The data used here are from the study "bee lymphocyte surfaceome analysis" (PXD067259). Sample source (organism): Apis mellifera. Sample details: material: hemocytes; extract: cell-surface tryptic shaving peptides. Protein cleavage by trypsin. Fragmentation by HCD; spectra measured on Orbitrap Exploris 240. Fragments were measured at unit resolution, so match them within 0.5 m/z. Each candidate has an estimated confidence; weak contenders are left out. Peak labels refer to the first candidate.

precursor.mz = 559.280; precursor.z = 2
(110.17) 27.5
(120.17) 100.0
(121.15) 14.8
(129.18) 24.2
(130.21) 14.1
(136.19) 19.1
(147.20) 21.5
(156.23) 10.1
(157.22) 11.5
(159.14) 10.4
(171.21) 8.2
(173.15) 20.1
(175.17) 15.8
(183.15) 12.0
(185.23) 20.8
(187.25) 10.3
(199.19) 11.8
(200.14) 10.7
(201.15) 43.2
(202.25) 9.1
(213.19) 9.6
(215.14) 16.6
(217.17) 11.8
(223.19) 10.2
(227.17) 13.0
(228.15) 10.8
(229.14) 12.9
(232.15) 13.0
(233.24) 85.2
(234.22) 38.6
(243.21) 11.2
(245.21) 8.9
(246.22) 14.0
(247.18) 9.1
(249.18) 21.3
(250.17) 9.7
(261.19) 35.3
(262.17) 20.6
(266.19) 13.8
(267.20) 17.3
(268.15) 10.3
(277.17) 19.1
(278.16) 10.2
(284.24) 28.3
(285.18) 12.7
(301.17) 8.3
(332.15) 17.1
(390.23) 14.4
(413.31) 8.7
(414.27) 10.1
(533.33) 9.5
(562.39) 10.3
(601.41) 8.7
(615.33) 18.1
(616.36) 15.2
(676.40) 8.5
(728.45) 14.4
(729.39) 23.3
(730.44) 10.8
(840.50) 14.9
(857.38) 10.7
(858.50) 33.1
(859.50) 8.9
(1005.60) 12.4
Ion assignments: 147.20 y1 +K, 284.24 y2 +H, 413.31 y3 +E, 615.33 y5 +SD, 728.45 y6 +I, 857.38 y7 +E, 261.19 b2 +LF, 390.23 b3 +E, 129.18 y1-18, 266.19 y2-18, 267.20 y2-17, 243.21 b2-18, 233.24 a2, 110.17 immonium H, 120.17 immonium F
Assignment: LFEISDEHK (prob. 99%)
Bond coverage: 6 of 8; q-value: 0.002; Protein match: 40S ribosomal protein S6 (725647, A0A7M7FYZ7); Residues: 15-23; Residues the ladder does not order: L1-F2, S5-D6